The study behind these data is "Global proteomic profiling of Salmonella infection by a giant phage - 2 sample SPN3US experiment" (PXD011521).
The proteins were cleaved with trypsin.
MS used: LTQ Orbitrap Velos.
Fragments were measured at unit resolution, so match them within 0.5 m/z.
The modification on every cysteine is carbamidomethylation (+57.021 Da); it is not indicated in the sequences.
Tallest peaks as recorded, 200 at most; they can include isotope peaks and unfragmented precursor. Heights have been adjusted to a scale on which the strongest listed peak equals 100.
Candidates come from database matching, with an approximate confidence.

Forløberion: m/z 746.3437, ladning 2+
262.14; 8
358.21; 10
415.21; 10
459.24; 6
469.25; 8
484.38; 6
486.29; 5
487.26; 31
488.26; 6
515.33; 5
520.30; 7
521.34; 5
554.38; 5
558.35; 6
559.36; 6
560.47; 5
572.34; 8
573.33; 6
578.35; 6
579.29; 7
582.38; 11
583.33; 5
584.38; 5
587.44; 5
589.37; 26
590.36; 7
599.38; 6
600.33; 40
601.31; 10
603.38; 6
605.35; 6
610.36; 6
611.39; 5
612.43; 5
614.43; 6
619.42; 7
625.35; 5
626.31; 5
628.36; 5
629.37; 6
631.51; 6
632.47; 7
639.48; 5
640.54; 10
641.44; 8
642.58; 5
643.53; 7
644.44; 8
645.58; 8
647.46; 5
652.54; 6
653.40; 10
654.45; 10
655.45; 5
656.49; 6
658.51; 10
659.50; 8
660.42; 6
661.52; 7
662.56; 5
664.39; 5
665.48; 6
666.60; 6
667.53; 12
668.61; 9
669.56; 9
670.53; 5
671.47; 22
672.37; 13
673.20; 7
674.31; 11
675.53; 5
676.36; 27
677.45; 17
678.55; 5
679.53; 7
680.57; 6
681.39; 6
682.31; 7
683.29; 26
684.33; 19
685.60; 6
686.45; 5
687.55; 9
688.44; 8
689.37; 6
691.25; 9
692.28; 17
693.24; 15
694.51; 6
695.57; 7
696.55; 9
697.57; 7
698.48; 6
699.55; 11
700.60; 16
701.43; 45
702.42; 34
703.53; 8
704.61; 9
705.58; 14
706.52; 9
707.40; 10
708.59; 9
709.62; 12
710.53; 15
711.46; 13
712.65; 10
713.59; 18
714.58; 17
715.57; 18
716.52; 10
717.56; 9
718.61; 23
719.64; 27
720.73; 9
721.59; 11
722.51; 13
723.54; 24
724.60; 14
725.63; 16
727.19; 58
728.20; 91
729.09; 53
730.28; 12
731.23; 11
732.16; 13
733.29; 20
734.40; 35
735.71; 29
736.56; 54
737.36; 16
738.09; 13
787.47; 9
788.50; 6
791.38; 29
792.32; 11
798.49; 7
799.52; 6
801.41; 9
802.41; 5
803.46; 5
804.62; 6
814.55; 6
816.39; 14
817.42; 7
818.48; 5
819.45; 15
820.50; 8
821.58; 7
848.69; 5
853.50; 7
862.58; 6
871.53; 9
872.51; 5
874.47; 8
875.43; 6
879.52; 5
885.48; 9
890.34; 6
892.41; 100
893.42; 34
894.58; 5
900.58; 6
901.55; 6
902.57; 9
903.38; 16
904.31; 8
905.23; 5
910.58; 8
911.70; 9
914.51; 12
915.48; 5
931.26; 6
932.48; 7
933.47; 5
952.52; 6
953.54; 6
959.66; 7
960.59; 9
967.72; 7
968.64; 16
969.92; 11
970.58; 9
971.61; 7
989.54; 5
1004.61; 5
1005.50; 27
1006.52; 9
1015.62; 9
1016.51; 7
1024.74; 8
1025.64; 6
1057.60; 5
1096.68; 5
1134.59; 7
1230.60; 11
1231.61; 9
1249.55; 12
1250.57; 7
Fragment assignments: 892.41 = y8, 701.43 = b6, 600.33 = b5, 893.42 = y8 isotope, 487.26 = b4, 791.38 = y7, 1005.50 = y9, 676.36 = y6, 589.37 = y5, 903.38 = b8, 816.39 = b7, 1249.55 = y11, 1230.60 = b11, 792.32 = y7 isotope, 582.38 = b5-H2O, 601.31 = b5 isotope, 358.21 = b3, 1006.52 = y9 isotope, 572.34 = a5 or y5-NH3, 874.47 = y8-H2O, 469.25 = b4-H2O, 262.14 = y2, 904.31 = b8 isotope, 590.36 = y5 isotope, 1250.57 = y11 isotope, 1134.59 = y10, 817.42 = b7 isotope, 459.24 = a4, 488.26 = b4 isotope, 583.33 = b5-H2O isotope
Assignment: [+42.0106]-LSDEITDSPMVDK [0.85]; else other [0.15]
Mods: acetylation on the N-terminus
Molecular formula: C62H102N14O26S
Calculated monoisotopic mass: 1490.6810 Da
Error: -5.5 ppm
Order taken from the database: L1-S2, P9-V11, D12-K13